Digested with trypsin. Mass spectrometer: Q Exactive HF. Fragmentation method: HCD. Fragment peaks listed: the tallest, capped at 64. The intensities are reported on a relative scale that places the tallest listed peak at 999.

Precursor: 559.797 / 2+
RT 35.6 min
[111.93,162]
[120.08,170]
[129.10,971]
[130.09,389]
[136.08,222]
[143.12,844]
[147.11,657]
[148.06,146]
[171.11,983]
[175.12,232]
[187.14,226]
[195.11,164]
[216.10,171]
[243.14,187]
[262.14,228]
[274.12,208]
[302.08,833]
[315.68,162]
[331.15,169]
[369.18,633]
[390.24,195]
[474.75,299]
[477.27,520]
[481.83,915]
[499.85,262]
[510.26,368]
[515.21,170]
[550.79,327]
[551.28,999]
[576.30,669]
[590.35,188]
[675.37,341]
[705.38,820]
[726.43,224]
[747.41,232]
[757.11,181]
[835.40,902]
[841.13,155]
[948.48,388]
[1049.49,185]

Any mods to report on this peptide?
Yes, record carbamidomethylation on C4.

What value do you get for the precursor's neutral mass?
1117.579 Da, calculated as (m/z − 1.00728) × 2.

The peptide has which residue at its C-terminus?
Lysine, K.

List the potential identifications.
VALC(cam)VGEKDK, near certain

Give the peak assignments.
y1-H2O 129.10
y1-NH3 130.09
a2 143.12
y1 147.11
b2 171.11
y2 262.14
LC(cam) internal 274.12
y3 390.24
y8++ 474.75
y9++ 510.26
prec-H2O++ 550.79
prec-NH3++ 551.28
y5 576.30
y6 675.37
y7 835.40
y8 948.48

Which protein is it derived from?
Cyclic-di-AMP phosphodiesterase (BSQ49_00060, A0A3Q8CJC5, Liquorilactobacillus hordei), residues 572 to 581.

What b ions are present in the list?
b2.

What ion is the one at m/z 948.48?
The peak at m/z 948.48 comes from y8, that is, the last 8 residues (LCVGEKDK), charge 1+.

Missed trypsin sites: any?
The missed-cleavage count is 1, with no cut after K8.